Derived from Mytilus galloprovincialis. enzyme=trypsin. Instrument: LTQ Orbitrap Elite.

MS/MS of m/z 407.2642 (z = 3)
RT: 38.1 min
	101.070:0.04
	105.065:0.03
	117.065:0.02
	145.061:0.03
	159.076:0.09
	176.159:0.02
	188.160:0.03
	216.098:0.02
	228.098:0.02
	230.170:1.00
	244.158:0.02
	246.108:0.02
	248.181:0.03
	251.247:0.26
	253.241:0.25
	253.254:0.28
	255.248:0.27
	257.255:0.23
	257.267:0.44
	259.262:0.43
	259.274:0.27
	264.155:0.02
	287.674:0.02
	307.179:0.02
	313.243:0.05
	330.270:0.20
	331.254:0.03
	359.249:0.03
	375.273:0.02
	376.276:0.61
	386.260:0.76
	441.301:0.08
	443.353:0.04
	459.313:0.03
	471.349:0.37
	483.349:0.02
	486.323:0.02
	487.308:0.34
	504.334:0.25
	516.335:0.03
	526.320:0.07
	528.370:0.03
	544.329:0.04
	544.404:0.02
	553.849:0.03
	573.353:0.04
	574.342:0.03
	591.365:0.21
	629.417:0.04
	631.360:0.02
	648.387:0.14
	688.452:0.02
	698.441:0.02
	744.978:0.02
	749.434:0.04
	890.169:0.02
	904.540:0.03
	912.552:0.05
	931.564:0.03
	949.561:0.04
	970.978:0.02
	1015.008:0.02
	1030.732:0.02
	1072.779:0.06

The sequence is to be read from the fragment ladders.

A precursor at m/z 407.2642 with charge 3+ means a neutral mass of 1218.771 Da.

The y series goes from the C-terminus, and its starting value is water plus a proton (19.018):
y1 376.276: +357.258 = K(+229.16)
y2 504.334: +128.058 = Q
y3 591.365: +87.031 = S
y4 648.387: +57.022 = G
y5 749.434: +101.047 = T
Whole peptide (MH+) minus the last y ion: 470.34 = a gap that could be K(+229.16) + L/I

From a start of one proton (1.007), the b ions read from the N-terminal end:
b2 471.349: +470.342 = a gap that could be K(+229.16) + L/I
b4 629.417: +158.068 = a gap that could be A + S, or G + T
Whole peptide (MH+, less water) minus the last b ion: 572.35 = a stretch of undetermined residues

These singly charged ions give only part of the sequence: [gap 470.342]TGSQK[+229.1629].

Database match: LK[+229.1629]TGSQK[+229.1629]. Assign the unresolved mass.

470.342 Da is LK[+229.1629], whose residues add up to 470.342.
Peptide mass: 1218.770 Da (calculated).

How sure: 0.99
Assignments:
- 230.17: intact tag
- 376.28: y1
- 471.35: b2
- 487.31: y2-NH3
- 504.33: y2
- 591.37: y3
- 648.39: y4
- 443.35: a2
- 629.42: b4
- 749.43: y5
- 101.07: imm. Q
- 573.35: y3-H2O
- 553.85: y6++
- 574.34: y3-NH3
- 359.25: y1-NH3
- 516.34: internal-K[+229.1629]TG
- 244.16: y2-NH3++
- 631.36: y4-NH3
- 486.32: y2-H2O
- 544.40: a3
- 246.11: internal-TGS
- 287.67: y3-NH3++
- 228.10: internal-TGS-H2O
- 698.44: b5-H2O